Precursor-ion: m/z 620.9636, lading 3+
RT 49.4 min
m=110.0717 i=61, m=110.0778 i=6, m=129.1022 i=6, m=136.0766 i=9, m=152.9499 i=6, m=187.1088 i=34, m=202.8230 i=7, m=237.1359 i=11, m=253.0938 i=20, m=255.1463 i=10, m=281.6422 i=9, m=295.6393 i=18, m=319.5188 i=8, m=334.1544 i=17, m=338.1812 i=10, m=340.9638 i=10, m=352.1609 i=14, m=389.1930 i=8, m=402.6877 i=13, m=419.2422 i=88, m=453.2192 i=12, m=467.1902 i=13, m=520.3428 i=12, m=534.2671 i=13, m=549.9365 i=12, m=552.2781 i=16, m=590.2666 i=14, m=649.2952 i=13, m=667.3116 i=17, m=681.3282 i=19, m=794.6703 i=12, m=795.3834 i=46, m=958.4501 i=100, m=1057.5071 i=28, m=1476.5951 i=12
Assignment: DVHDVTHVYNFDFPR
Est. probability: 99%
Molecular formula: C85H117N23O25; Matched intensity: 77%; From protein: Probable ATP-dependent RNA helicase DDX43 (DDX43, Q9NXZ2); Species: Homo sapiens; Measured neutral mass: 1859.869 Da; Residues the ladder does not order: D1-H3, V5-T6, F13-R15
Fragment annotation:
| m/z | ion |
|---|---|
| 419.2422 | y3 |
| 534.2671 | y4 |
| 681.3282 | y5 |
| 795.3834 | y6 |
| 958.4501 | y7 |
| 1057.5071 | y8 |
| 352.1609 | b3 |
| 467.1902 | b4 |
| 667.3116 | b6 |
| 334.1544 | b6^2 |
| 402.6877 | b7^2 |
| 255.1463 | y2-17 |
| 389.1930 | y6-18^2 |
| 649.2952 | b6-18 |
| 187.1088 | a2 |
| 237.1359 | int(VH) |
| 253.0938 | int(HD) |
| 338.1812 | int(VTH) |
| 110.0717 | imm H |
| 136.0766 | imm Y |

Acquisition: The sample under study is from Homo sapiens. The peptide ions were fragmented by HCD.